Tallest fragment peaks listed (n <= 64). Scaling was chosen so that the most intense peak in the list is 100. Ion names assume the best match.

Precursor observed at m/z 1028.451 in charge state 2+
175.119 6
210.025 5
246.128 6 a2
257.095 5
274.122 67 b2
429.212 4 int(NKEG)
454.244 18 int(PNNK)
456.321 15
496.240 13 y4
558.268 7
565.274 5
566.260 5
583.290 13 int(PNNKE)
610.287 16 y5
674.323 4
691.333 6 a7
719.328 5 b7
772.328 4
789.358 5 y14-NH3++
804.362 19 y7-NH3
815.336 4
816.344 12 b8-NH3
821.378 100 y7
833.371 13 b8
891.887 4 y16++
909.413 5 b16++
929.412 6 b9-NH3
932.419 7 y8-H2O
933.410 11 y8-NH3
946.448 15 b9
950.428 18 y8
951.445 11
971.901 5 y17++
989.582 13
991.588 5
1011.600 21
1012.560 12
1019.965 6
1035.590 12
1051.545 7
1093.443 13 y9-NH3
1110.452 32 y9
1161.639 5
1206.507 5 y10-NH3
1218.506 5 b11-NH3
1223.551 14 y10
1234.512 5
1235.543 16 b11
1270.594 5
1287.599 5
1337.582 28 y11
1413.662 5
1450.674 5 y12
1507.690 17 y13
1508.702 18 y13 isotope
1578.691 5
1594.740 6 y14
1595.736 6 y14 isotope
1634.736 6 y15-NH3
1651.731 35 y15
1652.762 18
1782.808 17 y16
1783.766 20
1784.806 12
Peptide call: LC(cam)MGSGLNLC(cam)EPNNKEGY (near certain, 99%)
Elemental formula: C84H134N24O30S3 | Calculated mass: 2054.8860 Da | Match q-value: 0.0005 | Source protein: Serotransferrin (TF, P02787) | Position in protein: 516-533 | Neutral mass: 2054.887 Da | Order not shown by the fragments: P12-N13, K15-E16, G17-Y18

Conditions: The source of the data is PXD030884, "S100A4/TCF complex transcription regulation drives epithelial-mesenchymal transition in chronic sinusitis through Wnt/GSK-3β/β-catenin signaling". Sample source (organism): Homo sapiens. Recorded for this sample: material: nasal mucosa tissue; clinical group: chronic rhinosinusitis. For digestion, trypsin was used. Run on Q Exactive HF, fragmented with HCD.